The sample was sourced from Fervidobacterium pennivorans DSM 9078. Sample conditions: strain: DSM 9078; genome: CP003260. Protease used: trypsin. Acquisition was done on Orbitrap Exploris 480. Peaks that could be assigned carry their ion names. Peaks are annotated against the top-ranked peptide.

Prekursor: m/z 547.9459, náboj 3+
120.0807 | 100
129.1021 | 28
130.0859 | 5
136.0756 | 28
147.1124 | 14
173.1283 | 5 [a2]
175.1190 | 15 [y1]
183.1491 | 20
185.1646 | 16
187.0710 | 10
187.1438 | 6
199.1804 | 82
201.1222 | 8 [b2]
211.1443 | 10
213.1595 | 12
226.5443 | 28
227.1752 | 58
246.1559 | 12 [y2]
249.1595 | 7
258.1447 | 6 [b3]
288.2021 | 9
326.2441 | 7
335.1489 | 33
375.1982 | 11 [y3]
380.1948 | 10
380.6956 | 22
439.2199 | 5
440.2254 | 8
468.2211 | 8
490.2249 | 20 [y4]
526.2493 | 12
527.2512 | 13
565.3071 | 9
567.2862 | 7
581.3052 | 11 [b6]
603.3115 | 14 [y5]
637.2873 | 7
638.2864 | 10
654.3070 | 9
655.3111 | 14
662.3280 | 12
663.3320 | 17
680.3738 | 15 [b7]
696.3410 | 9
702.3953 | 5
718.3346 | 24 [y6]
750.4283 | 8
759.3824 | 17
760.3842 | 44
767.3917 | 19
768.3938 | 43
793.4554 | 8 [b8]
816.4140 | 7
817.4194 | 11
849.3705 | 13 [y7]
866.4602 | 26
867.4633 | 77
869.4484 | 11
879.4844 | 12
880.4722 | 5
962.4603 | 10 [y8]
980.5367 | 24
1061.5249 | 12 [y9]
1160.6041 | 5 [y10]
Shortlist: {"LSGSHVVLMDIDEAR": "secure"}
Mods: none
Elemental formula: C69H116N20O24S
Calculated mass: 1640.8192 Da
Matched intensity: 17%
Bond coverage: 12 of 14
Precursor neutral mass: 1640.816 Da
Order not fixed by the main ion series: L1-S2, S4-H5
Apparently also in the isolation window: LLVLQSYEK, charge 2, m/z 546.82; its peaks: y1 147.1124, b2 227.1752, b3 326.2441, y3 439.2199, y4 526.2493, y5 654.3070, y6 767.3917, y7 866.4602